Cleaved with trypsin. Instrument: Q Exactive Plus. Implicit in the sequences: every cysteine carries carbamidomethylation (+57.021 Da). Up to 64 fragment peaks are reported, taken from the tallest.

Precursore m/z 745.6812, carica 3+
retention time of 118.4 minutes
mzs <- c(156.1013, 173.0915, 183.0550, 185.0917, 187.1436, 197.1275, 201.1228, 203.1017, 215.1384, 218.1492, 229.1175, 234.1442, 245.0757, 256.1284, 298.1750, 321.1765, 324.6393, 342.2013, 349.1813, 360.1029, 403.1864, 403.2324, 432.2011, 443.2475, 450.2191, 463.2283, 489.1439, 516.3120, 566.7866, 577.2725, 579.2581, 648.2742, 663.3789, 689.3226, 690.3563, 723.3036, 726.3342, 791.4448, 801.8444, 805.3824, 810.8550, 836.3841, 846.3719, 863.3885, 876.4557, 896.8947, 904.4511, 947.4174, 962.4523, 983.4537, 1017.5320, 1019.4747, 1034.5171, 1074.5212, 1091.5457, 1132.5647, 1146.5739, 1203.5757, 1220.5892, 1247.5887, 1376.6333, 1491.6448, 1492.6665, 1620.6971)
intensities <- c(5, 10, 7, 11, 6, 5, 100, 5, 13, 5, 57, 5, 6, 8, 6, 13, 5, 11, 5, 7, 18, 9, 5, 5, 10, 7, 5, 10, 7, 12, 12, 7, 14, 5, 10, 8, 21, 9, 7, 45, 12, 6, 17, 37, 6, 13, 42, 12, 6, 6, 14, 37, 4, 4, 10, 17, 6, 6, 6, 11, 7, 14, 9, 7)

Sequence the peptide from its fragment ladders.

The precursor ion at m/z 745.6812 carries charge 3+, so its neutral mass is 2234.022 Da.

y ions, from the C-terminus, starting at water plus a proton (19.018):
y2 234.1442: +215.1264 = a gap (could be K + S, in either order)
y3 321.1765: +87.0323 = S
y4 450.2191: +129.0426 = E
y5 579.2581: +129.0390 = E
y6 726.3342: +147.0761 = F
y7 863.3885: +137.0543 = H
y8 962.4523: +99.0638 = V
y9 1019.4747: +57.0224 = G
y10 1132.5647: +113.0900 = L/I
y11 1247.5887: +115.0240 = D
y12 1376.6333: +129.0446 = E
y13 1491.6448: +115.0115 = D
y14 1620.6971: +129.0523 = E
What remains between the final y ion and the whole peptide (MH+)? 614.33 = an unassigned stretch

b ladder (N-terminus first), start = proton (1.007):
b2 229.1175: +228.1102 = a gap (could be D + L/I, or E + V, or M + P, in either order)
b3 342.2013: +113.0838 = L/I
b4 443.2475: +101.0462 = T

Across the two ladders, b 443.2475 to the complement of y 1620.6971: 172.09 = a gap (could be A + T, in either order)

From these steps alone: <gap 228.1102>LT<gap 172.09>EDEDLGVHFEES<gap 215.1264>. L = Leu or Ile.

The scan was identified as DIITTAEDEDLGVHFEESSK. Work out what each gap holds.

228.1102: DI, 228.111 by calculation
172.09: TA, 172.085 by calculation
215.1264: SK, 215.127 by calculation
Peptide mass: 2234.023 Da (calculated).

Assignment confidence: 0.99
Assigned peaks:
a2 201.1228
b2 229.1175
y7 863.3885
y9 1019.4747
y6 726.3342
y15²⁺ 846.3719
y10 1132.5647
y13 1491.6448
y16²⁺ 896.8947
internal-IT 215.1384
y3 321.1765
y14²⁺ 810.8550
y5 579.2581
y17²⁺ 947.4174
b3 342.2013
internal-TT-H2O 185.0917
y11 1247.5887
internal-TA 173.0915
y4 450.2191
y14-H2O²⁺ 801.8444
y10²⁺ 566.7866
y14 1620.6971
y12 1376.6333
internal-DED 360.1029
internal-ED 245.0757
y8 962.4523
internal-IT-CO 187.1436
b4 443.2475
y2 234.1442
y7²⁺ 432.2011
internal-TT 203.1017
internal-IT-H2O 197.1275
internal-EDED 489.1439